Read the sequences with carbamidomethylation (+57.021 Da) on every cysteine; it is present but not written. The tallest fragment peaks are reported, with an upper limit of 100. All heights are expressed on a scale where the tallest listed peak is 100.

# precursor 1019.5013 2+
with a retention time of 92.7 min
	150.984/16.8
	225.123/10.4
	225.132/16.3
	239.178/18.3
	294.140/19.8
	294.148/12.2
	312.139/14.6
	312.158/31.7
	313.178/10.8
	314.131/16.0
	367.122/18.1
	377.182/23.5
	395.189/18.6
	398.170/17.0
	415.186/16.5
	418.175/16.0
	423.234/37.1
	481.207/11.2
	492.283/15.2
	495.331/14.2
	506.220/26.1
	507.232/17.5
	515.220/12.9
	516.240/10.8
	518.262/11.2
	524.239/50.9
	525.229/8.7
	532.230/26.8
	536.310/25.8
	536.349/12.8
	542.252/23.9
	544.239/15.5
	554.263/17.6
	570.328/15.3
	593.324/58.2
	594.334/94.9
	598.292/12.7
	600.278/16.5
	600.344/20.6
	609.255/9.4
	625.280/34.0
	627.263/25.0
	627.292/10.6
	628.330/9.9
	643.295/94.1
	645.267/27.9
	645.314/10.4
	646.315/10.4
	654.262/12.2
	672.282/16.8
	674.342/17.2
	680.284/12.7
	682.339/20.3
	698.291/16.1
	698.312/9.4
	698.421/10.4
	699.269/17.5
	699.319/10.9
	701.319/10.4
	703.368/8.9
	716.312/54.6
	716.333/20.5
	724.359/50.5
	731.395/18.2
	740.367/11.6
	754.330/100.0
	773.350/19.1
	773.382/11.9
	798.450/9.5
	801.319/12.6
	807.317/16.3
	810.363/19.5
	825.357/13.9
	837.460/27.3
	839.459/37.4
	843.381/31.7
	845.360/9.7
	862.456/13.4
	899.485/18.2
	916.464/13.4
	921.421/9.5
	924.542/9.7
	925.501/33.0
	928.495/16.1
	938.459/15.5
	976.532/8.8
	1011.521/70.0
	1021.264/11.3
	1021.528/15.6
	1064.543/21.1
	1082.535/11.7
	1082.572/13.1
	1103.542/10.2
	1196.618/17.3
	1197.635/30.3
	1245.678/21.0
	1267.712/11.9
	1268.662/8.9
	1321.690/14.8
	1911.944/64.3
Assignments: b(2) 225.123, b(3)-H2O 294.148, b(3) 312.158, b(4)-H2O 395.189, int PSTE 415.186, b(5)-H2O 524.239, y(4) 536.310, b(5) 542.252, y(5) 593.324, b(6)-H2O 625.280, b(6) 643.295, y(6) 724.359, y(14)-NH3(2+) 740.367, b(7)-H2O 754.330, b(8)-H2O 825.357, y(7) 837.460, b(8) 843.381, b(9)-H2O 938.459, y(9) 1011.521, y(10)-H2O 1064.543, y(10) 1082.572
Assignment: [Formyl]-VPSTETEALASSLMGLFEK, probability 0.90
PTMs: formylation on the N-terminus
Chemical formula: C89H144N20O32S
Monoisotopic mass: 2036.9976 Da
Error: -4.7 ppm
Share of listed intensity explained: 34%
Observed mass: 2036.988 Da
Order not shown by the fragments: V1-P2, T4-E5, E7-A8, L16-K19

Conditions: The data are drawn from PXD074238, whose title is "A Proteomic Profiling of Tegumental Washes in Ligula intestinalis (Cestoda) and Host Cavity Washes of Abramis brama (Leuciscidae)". The sample: extract: PBS wash with protease inhibitors. Digest: trypsin. These spectra were measured on timsTOF Pro.